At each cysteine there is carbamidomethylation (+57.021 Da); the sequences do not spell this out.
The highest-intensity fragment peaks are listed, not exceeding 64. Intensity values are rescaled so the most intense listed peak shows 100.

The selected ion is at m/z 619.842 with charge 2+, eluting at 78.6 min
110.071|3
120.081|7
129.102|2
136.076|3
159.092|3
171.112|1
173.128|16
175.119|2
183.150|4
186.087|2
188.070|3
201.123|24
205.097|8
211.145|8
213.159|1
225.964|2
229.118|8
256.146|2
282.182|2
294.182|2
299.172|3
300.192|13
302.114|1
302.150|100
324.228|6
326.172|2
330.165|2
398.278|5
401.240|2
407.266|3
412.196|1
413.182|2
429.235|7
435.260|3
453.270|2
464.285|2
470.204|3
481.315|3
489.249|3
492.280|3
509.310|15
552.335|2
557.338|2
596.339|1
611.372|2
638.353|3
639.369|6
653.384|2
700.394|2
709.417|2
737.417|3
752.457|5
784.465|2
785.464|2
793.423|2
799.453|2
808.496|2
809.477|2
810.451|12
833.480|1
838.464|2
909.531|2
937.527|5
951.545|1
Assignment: SLVEPLLGQPW
Conf.: 0.99
Mods: none | Formula: C59H91N13O16 | Share of listed intensity explained: 77% | Cleavages seen: 8 of 10 | Observed mass: 1237.669 Da | Peptide ends: one end was not made by the enzyme
Annotation: y1 = 205.097; y2 = 302.150; y7 = 810.451; b2 = 201.123; b3 = 300.192; b4 = 429.235; b6 = 639.369; b7 = 752.457; b8 = 809.477; b9 = 937.527; y3-18 = 412.196; y3-17 = 413.182; y4-17 = 470.204; y7-17 = 793.423; b3-18 = 282.182; a2 = 173.128; a4 = 401.240; a6 = 611.372; internal LG = 171.112; internal PL-28 = 183.150; internal GQ = 186.087; internal PL = 211.145; internal LV = 213.159; internal VE = 229.118; internal LGQ = 299.172; internal PLL = 324.228; internal VEP = 326.172; internal EPLL = 453.270; internal PLLGQ = 509.310; imm W = 159.092

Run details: Derived from Scophthalmus maximus. Sample details: material: liver lipid droplets; time: 48 hours post-injection; treatment: PBS injection (control). Peptides were produced with trypsin as the protease. Data were collected with HCD fragmentation on Q Exactive HF.